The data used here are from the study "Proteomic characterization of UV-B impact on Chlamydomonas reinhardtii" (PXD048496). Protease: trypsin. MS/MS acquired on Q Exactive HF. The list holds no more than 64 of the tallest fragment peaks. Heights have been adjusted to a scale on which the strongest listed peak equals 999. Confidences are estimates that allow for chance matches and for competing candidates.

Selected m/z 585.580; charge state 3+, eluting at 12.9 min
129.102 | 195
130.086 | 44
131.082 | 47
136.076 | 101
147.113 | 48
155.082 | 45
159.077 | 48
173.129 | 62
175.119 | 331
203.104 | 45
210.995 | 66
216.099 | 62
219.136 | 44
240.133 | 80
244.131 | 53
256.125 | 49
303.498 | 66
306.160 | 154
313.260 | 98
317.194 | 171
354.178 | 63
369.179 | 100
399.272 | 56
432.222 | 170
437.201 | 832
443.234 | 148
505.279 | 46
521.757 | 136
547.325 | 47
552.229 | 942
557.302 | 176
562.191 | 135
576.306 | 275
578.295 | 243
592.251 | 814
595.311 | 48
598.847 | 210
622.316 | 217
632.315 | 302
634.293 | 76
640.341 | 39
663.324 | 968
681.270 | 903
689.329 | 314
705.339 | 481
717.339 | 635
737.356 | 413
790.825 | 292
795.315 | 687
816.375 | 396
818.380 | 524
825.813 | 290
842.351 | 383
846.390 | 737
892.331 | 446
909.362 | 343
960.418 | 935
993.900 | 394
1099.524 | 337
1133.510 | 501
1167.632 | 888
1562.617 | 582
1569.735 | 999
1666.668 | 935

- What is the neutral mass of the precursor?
  It comes to 1753.718 Da, via (m/z − 1.00728) × 3.

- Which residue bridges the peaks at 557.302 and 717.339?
  It works out to 160.037, which fits cysteine (C) with carbamidomethylation (residue mass 160.031).

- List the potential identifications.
  ASLREC[Carbamidomethyl]ENNEDMMR
Confidence: very high, 99%

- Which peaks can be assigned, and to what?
  175.12,y1
306.16,y2
437.20,y3
552.23,y4
681.27,y5
795.32,y6
909.36,y7
842.35,y13^2
159.08,b2
557.30,b5
717.34,b6
846.39,b7
960.42,b8
892.33,y7-NH3
1666.67,y13-NH3
1562.62,b13-H2O
131.08,a2
818.38,a7

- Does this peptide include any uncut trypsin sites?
  Uncut after R4; total 1.

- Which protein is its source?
  D-lactate dehydrogenase (cytochrome) (CHLRE_06g288700v5, A8J2E9), residues 422 to 435; the same sequence is also encoded elsewhere (other genes: 1).

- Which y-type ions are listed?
  y1, y2, y3, y4, y5, y6, y7 and y13.

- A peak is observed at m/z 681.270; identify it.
  The ion y5 accounts for m/z 681.270: the last 5 residues (EDMMR), charge 1+.